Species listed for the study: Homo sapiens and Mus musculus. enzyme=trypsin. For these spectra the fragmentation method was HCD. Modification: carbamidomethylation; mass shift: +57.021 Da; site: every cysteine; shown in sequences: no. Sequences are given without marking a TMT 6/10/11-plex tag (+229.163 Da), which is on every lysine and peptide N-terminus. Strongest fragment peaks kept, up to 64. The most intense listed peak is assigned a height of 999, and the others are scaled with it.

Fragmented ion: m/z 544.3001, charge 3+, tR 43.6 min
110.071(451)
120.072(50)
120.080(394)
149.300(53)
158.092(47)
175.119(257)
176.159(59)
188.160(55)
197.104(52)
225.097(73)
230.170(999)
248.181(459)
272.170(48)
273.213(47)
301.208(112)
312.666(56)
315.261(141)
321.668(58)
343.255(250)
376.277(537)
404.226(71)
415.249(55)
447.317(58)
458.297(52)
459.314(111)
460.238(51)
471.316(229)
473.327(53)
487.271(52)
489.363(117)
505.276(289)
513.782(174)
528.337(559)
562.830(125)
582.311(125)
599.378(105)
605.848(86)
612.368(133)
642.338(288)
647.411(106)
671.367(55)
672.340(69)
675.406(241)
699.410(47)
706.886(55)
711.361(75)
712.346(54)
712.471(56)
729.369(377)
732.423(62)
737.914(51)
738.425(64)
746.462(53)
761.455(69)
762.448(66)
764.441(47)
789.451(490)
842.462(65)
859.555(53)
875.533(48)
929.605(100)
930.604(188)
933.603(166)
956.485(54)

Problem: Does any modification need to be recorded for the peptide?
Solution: No modifications to list.

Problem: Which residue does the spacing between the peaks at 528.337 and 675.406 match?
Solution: Spacing 147.069 -> phenylalanine (F), residue mass 147.068.

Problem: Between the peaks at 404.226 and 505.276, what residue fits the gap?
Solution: For a gap of 101.050, the match is threonine (T), with residue mass 101.048.

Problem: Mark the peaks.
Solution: 230.170 is tag ion; 528.337 is b3; 789.451 is b5; 110.071 is imm(H); 120.080 is imm(F); 729.369 is y6; 505.276 is y4; 642.338 is y5; 175.119 is y1; 343.255 is b1; 675.406 is b4; 471.316 is b2; 315.261 is a1; 647.411 is a4; 711.361 is y6-H2O; 404.226 is y3; 761.455 is a5; 842.462 is y7; 321.668 is y5 2+; 312.666 is y5-H2O 2+; 712.346 is y6-NH3; 956.485 is y8; 487.271 is y4-H2O; 158.092 is y1-NH3

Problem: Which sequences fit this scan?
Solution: IQGFNISHTQTR, 99%

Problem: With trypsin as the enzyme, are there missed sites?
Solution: No missed sites.

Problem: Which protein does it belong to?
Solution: U5 small nuclear ribonucleoprotein 200 kDa helicase (SNRNP200, O75643, Homo sapiens), residues 1527 to 1538 (not unique: other genes encoding it, 1).